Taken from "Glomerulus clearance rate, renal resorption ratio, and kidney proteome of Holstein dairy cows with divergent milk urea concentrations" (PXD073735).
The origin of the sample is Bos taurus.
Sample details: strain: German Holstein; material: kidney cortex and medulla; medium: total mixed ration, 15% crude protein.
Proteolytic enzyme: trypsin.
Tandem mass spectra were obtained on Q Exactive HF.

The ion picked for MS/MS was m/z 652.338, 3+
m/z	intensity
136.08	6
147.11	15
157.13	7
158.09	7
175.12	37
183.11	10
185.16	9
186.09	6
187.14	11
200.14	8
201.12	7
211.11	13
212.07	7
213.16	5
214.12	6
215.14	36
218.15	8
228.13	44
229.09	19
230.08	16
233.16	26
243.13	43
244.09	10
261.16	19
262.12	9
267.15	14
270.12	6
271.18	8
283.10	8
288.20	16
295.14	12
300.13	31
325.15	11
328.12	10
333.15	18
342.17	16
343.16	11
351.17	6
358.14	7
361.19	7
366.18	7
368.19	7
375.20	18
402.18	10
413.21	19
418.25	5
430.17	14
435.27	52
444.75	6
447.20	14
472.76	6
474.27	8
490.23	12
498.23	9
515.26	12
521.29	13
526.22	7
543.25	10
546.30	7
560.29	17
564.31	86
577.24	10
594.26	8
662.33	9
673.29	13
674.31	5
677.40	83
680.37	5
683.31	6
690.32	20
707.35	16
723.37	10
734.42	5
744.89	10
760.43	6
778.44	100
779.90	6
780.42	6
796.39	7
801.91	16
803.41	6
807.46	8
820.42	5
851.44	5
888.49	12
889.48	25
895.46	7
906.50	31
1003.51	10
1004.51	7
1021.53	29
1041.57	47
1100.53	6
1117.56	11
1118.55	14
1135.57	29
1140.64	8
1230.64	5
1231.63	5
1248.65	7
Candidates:
1) INNAFFLNDQTLEFLR - 99%
Monoisotopic mass: 1953.9949 Da; Bond coverage: 12 of 15; Organism: Bos taurus; Neutral mass: 1953.992 Da
Assigned peaks: 175.12 y1; 288.20 y2; 435.27 y3; 564.31 y4; 677.40 y5; 778.44 y6; 906.50 y7; 1021.53 y8; 1135.57 y9; 1248.65 y10; 228.13 b2; 413.21 b4; 707.35 b6; 158.09 y1-NH3; 271.18 y2-NH3; 418.25 y3-NH3; 546.30 y4-H2O; 760.43 y6-H2O; 888.49 y7-H2O; 889.48 y7-NH3; 444.75 y7-H2O²⁺; 1003.51 y8-H2O; 1004.51 y8-NH3; 1117.56 y9-H2O; 1118.55 y9-NH3; 1230.64 y10-H2O; 1231.63 y10-NH3; 211.11 b2-NH3; 325.15 b3-NH3; 543.25 b5-NH3; 690.32 b6-NH3; 803.41 b7-NH3; 200.14 a2; 186.09 internal-NA; 187.14 internal-TL-CO; 215.14 internal-TL; 229.09 internal-NN; 230.08 internal-ND; 233.16 internal-FL-CO; 243.13 internal-LE; 244.09 internal-DQ; 261.16 internal-FL; 267.15 internal-FF-CO; 295.14 internal-FF; 300.13 internal-NNA; 333.15 internal-NAF; 343.16 internal-LND; 358.14 internal-NDQ; 366.18 internal-AFF; 375.20 internal-FLN; 447.20 internal-NNAF; 490.23 internal-FLND